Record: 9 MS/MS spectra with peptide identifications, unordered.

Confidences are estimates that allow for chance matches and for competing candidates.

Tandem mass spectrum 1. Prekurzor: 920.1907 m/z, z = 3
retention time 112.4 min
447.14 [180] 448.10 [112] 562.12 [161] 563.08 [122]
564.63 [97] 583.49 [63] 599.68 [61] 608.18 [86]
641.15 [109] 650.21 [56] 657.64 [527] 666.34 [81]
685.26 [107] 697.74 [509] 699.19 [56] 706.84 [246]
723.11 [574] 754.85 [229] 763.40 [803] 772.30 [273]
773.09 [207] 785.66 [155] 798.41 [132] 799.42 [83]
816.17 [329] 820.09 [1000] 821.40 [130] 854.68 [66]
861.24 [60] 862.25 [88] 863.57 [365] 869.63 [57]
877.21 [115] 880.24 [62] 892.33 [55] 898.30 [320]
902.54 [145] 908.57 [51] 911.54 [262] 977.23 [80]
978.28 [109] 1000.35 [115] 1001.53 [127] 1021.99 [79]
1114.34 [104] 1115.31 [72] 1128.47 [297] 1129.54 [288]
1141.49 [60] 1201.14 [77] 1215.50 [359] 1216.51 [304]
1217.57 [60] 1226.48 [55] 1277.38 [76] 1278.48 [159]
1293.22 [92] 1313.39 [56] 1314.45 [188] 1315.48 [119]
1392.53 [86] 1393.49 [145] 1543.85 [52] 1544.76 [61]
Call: (+229.16)-QITIIDSPSFIVSPLNSSSALALR (90%)
Interpreted peaks: y11 = 1128.47; y11++ = 564.63; y12 = 1215.50; y12++ = 608.18; y13++ = 657.64; y17++ = 880.24; b4 = 685.26; b5 = 798.41; b7 = 1000.35; b10++ = 666.34; b11++ = 723.11; b12 = 1543.85; b12++ = 772.30; b13++ = 816.17; b16++ = 978.28; b23++ = 1293.22; y7-H2O = 699.19; b12-H2O++ = 763.40; y13 or b10-NH3 = 1314.45; b5 isotope = 799.42; y12 isotope = 1216.51; b12 isotope = 1544.76

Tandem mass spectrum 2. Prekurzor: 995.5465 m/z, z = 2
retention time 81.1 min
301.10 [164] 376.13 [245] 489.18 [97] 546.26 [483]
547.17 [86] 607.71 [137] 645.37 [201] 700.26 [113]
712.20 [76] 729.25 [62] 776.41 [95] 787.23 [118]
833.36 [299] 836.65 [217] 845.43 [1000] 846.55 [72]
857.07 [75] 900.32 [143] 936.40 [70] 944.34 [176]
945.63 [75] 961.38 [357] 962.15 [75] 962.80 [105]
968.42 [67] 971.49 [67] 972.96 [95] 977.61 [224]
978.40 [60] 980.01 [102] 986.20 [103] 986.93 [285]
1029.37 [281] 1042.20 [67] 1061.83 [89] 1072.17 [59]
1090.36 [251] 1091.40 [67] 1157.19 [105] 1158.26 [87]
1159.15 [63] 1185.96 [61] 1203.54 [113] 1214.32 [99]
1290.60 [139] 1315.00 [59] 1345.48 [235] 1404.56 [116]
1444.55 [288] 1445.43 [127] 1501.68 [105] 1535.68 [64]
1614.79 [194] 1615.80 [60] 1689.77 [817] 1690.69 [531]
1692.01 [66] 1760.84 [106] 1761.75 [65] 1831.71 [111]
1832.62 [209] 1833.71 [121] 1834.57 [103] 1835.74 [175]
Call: (+229.16)-APGMNSLEQGMVGLK(+229.16) (99%)
Interpreted peaks: y1 = 376.13; y2 = 489.18; y3 = 546.26; y4 = 645.37; y5 = 776.41; y6 = 833.36; y7 = 961.38; y8 = 1090.36; y9 = 1203.54; y10 = 1290.60; y11 = 1404.56; y12 = 1535.68; y14 = 1689.77; y14++ = 845.43; b1 = 301.10; b5 = 700.26; b6 = 787.23; b7 = 900.32; b8 = 1029.37; b10 = 1214.32; b11 = 1345.48; b12 = 1444.55; b13 = 1501.68; b14 = 1614.79; y7-NH3 = 944.34; y3 isotope = 547.17; y8 isotope = 1091.40; b12 isotope = 1445.43; b14 isotope = 1615.80; y14 isotope = 1690.69

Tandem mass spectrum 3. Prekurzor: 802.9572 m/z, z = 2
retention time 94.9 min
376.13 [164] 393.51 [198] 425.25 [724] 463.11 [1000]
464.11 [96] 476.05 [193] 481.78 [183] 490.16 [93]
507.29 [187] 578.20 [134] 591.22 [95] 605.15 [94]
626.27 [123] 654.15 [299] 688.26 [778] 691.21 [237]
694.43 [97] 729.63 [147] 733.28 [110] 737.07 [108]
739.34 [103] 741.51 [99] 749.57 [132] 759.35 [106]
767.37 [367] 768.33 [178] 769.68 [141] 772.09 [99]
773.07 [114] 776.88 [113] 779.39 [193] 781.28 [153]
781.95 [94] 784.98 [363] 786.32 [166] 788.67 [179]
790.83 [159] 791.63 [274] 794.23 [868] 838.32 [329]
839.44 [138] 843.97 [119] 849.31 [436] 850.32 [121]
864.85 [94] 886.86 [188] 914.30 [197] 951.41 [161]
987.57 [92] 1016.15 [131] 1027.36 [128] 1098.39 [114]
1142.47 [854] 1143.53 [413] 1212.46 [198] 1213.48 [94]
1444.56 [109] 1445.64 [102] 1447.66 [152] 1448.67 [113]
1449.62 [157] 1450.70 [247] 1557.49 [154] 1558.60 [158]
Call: (+229.16)-YNFLFLDSK(+229.16) (99%)
Interpreted peaks: y1 = 376.13; y2 = 463.11; y3 = 578.20; y4 = 691.21; y5 = 838.32; y6 = 951.41; y7 = 1098.39; b3 = 654.15; b4 = 767.37; b5 = 914.30; b6 = 1027.36; b7 = 1142.47; b2-NH3 = 490.16; a3 = 626.27; y8 or b8-NH3 = 1212.46; y2 isotope = 464.11; b4 isotope = 768.33; y5 isotope = 839.44; b7 isotope = 1143.53

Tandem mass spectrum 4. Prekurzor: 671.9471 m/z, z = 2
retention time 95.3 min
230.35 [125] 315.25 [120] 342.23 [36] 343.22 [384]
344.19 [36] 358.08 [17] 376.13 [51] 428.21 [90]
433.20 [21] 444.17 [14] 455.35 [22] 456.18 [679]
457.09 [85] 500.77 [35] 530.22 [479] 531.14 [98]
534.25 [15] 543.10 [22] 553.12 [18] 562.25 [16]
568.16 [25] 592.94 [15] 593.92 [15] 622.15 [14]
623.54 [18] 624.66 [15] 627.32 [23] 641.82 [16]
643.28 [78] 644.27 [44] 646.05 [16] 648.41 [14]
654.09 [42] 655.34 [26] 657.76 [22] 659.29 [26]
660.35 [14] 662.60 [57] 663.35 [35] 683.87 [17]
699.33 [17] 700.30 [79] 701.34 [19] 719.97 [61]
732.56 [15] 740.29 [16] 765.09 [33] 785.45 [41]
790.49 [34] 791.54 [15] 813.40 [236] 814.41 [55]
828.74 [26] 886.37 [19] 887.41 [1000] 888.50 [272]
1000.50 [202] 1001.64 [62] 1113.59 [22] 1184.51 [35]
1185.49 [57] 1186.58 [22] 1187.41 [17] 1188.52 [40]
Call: (+229.16)-IIPFLPGK(+229.16) (99%)
Interpreted peaks: y1 = 376.13; y2 = 433.20; y3 = 530.22; y4 = 643.28; y5 = 790.49; y6 = 887.41; y7 = 1000.50; y7++ = 500.77; b1 = 343.22; b2 = 456.18; b4 = 700.30; b5 = 813.40; a1 = 315.25; a2 = 428.21; a5 = 785.45; b2 isotope = 457.09; y3 isotope = 531.14; b4 isotope = 701.34; y5 isotope = 791.54; b5 isotope = 814.41; y6 isotope = 888.50; y7 isotope = 1001.64

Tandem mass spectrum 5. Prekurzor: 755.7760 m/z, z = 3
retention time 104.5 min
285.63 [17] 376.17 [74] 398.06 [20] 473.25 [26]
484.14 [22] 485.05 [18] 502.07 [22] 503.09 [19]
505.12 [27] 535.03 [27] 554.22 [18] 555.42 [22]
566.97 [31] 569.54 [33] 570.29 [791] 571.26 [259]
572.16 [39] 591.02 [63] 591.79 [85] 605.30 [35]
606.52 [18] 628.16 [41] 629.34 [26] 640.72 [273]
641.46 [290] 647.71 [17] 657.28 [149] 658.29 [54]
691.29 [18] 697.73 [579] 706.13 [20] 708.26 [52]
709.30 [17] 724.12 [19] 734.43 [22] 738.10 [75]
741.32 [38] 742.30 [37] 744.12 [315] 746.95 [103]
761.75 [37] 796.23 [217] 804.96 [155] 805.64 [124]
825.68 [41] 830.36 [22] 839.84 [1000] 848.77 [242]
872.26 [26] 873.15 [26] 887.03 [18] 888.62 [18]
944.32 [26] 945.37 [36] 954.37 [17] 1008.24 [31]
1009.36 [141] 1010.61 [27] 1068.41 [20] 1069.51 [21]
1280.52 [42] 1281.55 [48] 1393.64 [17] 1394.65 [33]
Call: (+229.16)-GLDIPEVDLVIQSSPPK(+229.16) (99%)
Interpreted peaks: y1 = 376.17; y2 = 473.25; y3 = 570.29; y4 = 657.28; y5 = 744.12; y6 = 872.26; b4 = 628.16; b8 = 1068.41; b9++ = 591.79; b10 = 1280.52; b10++ = 640.72; b11++ = 697.73; b13++ = 804.96; b14++ = 848.77; b16++ = 945.37; y11-NH3 = 1394.65; b14-H2O++ = 839.84; b13-H2O++ or b13-NH3++ = 796.23; y3 isotope = 571.26; y4 isotope = 658.29

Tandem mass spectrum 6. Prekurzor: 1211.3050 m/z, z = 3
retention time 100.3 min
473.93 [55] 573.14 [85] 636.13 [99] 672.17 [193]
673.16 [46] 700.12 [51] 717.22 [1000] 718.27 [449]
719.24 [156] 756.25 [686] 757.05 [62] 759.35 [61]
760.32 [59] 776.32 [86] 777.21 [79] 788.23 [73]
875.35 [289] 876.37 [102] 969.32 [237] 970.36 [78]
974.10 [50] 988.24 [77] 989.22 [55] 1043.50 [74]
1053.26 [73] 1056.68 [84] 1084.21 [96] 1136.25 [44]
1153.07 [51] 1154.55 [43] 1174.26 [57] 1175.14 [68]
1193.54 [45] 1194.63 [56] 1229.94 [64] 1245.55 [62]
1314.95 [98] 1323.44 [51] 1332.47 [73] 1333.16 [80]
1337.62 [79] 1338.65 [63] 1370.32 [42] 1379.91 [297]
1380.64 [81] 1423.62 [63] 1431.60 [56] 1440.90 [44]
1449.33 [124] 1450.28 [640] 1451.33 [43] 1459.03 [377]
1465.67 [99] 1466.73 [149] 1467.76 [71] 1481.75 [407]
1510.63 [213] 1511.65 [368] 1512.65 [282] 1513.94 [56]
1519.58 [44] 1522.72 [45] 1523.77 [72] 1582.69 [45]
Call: (+229.16)-DEVVSPLPSALQGPSGSLSAPPAASVISAPPSSSSR (90%)
Interpreted peaks: y7 = 717.22; y8 = 788.23; y9 = 875.35; y10 = 988.24; y13 = 1245.55; y16 = 1510.63; y16++ = 756.25; y24++ = 1084.21; b3 = 573.14; b4 = 672.17; b5 = 759.35; b7 = 969.32; b11 = 1337.62; b12 = 1465.67; b13 = 1522.72; b29-H2O++ = 1449.33; b4 isotope = 673.16; y7 isotope = 718.27; y9 isotope = 876.37; y10 isotope = 989.22; b11 isotope = 1338.65

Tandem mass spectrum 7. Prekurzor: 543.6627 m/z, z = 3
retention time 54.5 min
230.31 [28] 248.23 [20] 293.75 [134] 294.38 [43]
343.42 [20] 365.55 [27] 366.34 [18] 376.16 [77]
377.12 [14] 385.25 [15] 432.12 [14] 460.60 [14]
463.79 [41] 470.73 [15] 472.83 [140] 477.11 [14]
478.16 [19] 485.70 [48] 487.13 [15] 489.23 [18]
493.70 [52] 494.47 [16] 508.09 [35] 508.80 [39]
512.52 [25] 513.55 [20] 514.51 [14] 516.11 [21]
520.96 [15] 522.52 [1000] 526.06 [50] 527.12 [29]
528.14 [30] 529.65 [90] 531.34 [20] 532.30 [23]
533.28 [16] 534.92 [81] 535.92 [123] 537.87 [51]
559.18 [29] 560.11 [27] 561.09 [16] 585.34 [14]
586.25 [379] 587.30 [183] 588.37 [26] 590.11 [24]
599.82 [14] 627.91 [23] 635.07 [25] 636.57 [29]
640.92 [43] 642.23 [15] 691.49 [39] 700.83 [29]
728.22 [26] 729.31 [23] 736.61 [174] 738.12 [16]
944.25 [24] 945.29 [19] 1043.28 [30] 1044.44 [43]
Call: (+229.16)-QGNLSSQVPLK(+229.16) (99%)
Interpreted peaks: y1 = 376.16; y3 = 586.25; y3++ = 293.75; b7 = 944.25; b7++ = 472.83; b8++ = 522.52; y1 isotope = 377.12; y3 isotope = 587.30

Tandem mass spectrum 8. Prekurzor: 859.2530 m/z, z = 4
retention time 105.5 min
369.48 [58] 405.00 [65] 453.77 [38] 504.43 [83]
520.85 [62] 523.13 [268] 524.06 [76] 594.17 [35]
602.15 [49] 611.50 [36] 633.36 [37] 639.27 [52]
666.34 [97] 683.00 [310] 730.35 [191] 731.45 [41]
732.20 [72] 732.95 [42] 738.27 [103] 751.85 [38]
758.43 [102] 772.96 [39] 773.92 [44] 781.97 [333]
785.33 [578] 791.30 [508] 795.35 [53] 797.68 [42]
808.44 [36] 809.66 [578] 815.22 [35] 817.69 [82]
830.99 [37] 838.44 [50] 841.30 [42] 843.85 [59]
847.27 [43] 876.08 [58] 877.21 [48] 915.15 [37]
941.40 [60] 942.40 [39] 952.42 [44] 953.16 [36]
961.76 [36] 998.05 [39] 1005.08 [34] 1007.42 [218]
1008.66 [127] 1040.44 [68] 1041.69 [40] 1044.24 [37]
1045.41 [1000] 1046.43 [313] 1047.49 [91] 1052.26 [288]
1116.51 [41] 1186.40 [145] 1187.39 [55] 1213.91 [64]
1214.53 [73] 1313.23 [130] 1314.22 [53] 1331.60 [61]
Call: (+229.16)-APAVAVAPTPVQPPIIVAPVATVPAM(+15.99)PQEK(+229.16) (90%)
Interpreted peaks: y3 = 633.36; y4 = 730.35; y7 = 1045.41; y7++ = 523.13; y18++ = 1052.26; y23++ = 1313.23; b5 = 639.27; b6 = 738.27; b7 = 809.66; b9 = 1007.42; b9++ = 504.43; b12 = 1331.60; b12++ = 666.34; b7-H2O = 791.30; b23-H2O++ = 1186.40; y4 isotope = 731.45; y7 isotope = 1046.43

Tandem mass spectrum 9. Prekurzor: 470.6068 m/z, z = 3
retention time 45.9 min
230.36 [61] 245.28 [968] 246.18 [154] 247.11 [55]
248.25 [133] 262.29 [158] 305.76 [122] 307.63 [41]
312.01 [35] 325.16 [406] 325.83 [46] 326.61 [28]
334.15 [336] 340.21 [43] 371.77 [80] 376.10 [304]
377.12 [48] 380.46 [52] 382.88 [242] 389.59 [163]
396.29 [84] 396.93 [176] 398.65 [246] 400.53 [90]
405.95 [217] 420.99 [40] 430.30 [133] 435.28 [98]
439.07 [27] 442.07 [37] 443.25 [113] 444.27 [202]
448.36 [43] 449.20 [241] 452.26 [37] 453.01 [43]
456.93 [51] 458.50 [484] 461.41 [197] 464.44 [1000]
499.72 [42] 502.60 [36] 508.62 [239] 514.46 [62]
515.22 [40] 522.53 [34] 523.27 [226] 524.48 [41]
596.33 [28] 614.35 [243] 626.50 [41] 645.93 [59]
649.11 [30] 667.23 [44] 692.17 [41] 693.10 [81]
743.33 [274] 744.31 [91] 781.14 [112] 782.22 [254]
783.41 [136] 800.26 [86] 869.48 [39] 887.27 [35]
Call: (+229.16)-LTAVEGSM(+15.99)K(+229.16) (99%)
Interpreted peaks: y1 = 376.10; y2 = 523.27; y2++ = 262.29; y3++ = 305.76; y4 = 667.23; y4++ = 334.15; y5++ = 398.65; y6++ = 448.36; b2 = 444.27; b4 = 614.35; b4++ = 307.63; b5 = 743.33; y4-H2O++ = 325.16; b4-H2O = 596.33; b7-H2O = 869.48; b7-H2O++ = 435.28; precursor-H2O+++ = 464.44; y1 isotope = 377.12; b5 isotope = 744.31

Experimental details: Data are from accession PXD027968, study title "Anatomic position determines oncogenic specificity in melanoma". Organism(s): Homo sapiens. The study asks why CRKL amplification drives acral melanoma and identifies CRKL interaction partners by immunoprecipitation mass spectrometry. A melanoma cell line overexpressing V5-tagged CRKL was compared with one overexpressing untagged CRKL, with anti-V5 pull-downs in replicates combined into one TMT11-plex set. Digestion: trypsin. MS/MS on Orbitrap Fusion Lumos, fragmentation by CID. Fragment m/z values are accurate only to about 0.5.